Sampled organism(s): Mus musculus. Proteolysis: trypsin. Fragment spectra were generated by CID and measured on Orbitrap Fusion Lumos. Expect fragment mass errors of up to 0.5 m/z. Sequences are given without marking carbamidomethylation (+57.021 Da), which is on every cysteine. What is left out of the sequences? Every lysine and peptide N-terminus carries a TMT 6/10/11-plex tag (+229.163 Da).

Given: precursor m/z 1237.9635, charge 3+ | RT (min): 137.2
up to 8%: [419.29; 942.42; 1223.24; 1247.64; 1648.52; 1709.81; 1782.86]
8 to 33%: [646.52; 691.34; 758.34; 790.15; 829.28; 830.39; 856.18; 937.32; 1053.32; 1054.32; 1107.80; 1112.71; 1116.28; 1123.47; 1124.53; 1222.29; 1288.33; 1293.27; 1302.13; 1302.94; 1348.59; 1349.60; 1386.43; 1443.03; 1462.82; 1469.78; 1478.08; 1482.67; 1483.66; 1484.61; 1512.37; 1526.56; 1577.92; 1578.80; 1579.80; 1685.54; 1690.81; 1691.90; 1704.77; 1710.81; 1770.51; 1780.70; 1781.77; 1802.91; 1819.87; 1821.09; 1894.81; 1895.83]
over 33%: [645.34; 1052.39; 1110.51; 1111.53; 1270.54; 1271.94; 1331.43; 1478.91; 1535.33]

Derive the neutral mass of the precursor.
M = (m/z − 1.00728) × 3 = 3710.869 Da.

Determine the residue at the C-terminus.
Arginine (R).

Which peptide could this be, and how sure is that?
{"DGMGTVFDAFPDQVAIQLNDTHPALAIPELMR": 0.99}

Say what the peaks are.
y3 419.29
y5 645.34
b5 691.34
y6 758.34
y7 829.28
b7 937.32
y8 942.42
b8 1052.39
b8 M+1 1053.32
y10 1110.51
b9 1123.47
b9 M+1 1124.53
y11 1247.64
b10 1270.54
y12 1348.59
b11-H2O 1349.60
b26²⁺ 1478.08
b12 1482.67
y15 1690.81
b14 1709.81
b15 1780.70
b15 M+1 1781.77

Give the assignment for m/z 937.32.
At m/z 937.32 the ion is b7, which denotes the first 7 residues (DGMGTVF), charge 1+.

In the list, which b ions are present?
b5, b7, b8, b9, b10, b12, b14, b15 and b26.